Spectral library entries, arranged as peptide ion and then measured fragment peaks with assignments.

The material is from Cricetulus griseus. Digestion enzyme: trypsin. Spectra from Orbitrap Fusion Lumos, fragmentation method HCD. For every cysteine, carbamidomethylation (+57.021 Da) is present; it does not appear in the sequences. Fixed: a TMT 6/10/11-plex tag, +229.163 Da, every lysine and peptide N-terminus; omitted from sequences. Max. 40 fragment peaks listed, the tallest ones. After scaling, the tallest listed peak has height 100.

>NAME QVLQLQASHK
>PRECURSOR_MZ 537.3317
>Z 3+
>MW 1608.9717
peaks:
178.2602 <8>  197.1286 <4>  225.0984 <4>(int(SH))  230.1704 <36>(intact tag)  242.1501 <10>(int(LQ))
248.1810 <8>  257.1712 <27>(y2 2+)  285.6945 <13>  300.6873 <12>(y3 2+)  330.2345 <3>(a1)
336.2063 <5>(y4 2+)  349.7244 <7>  358.2296 <23>(b1)  376.2765 <57>(y1)  386.2609 <4>
391.2301 <4>(y5-H2O 2+)  391.7223 <6>(y5-NH3 2+)  429.3023 <7>(a2)  457.2972 <69>(b2)  513.3358 <34>(y2)
542.3875 <3>(a3)  570.3819 <70>(b3)  582.3564 <4>(y3-H2O)  587.4086 <9>  600.3673 <41>(y3)
653.3932 <4>(y4-H2O)  670.4457 <10>(a4)  671.4044 <38>(y4)  697.4381 <4>  698.4402 <100>(b4)
781.4519 <5>(y5-H2O)  782.4369 <13>(y5-NH3)  783.5295 <5>(a5)  799.4631 <11>(y5)  811.5248 <27>(b5)
912.5469 <7>(y6)  919.5826 <4>  939.5832 <10>(b6)  1010.6200 <6>(b7)  1097.6523 <4>(b8)
Estimated probability: 99%

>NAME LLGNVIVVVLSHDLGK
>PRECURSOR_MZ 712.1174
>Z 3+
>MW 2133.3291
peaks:
178.2562 <23>  178.2628 <99>  230.1702 <34>(intact tag)  253.0934 <11>(int(HD))  340.1264 <10>(int(SHD))
343.2549 <11>(b1)  363.7400 <15>  376.2766 <10>(y1)  399.7373 <11>(y5 2+)  420.2807 <30>
433.2970 <37>(y2)  469.8158 <24>  546.3820 <55>(y3)  623.7252 <7>  627.4031 <56>(b4)
661.4089 <50>(y4)  698.4769 <12>(a5)  726.4716 <100>(b5)  774.0490 <8>  798.4680 <19>(y5)
833.4592 <8>  839.5562 <67>(b6)  851.5538 <10>  853.1505 <7>  885.4993 <36>(y6)
926.0924 <7>  933.3587 <7>  938.6246 <61>(b7)  956.7897 <7>  998.5836 <22>(y7)
1026.0361 <9>  1037.6943 <26>(b8)  1064.1780 <8>  1075.5184 <8>  1091.3135 <8>
1097.6509 <13>(y8)  1113.6498 <7>  1136.7629 <10>(b9)  1196.7245 <7>(y9)  1991.5525 <12>
Estimated probability: 99%

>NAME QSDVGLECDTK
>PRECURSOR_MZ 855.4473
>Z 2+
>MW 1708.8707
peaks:
136.0758 <11>  173.1497 <9>  178.2573 <16>  178.2641 <20>  184.0969 <17>
230.1703 <100>(intact tag)  247.1290 <27>  318.1661 <17>  330.2344 <17>(a1)  358.2295 <22>(b1)
376.2764 <12>(y1)  415.7602 <9>  466.2846 <11>  477.3237 <48>(y2)  480.2821 <29>
501.8033 <13>  515.8008 <35>  537.3218 <14>  551.3194 <50>  560.2883 <55>(b3)
601.8434 <27>  615.8406 <91>  659.3561 <12>(b4)  683.3740 <13>  697.3728 <19>
716.3777 <14>(b5)  829.4623 <9>(b6)  958.5043 <9>(b7)  959.5573 <12>  1030.5934 <17>
1051.5300 <10>(y7)  1052.5315 <14>  1101.6304 <17>  1151.6011 <11>  1202.6794 <11>
1230.6746 <27>  1234.5654 <21>  1353.6521 <15>  1552.7584 <18>  1556.7642 <30>
Estimated probability: 99%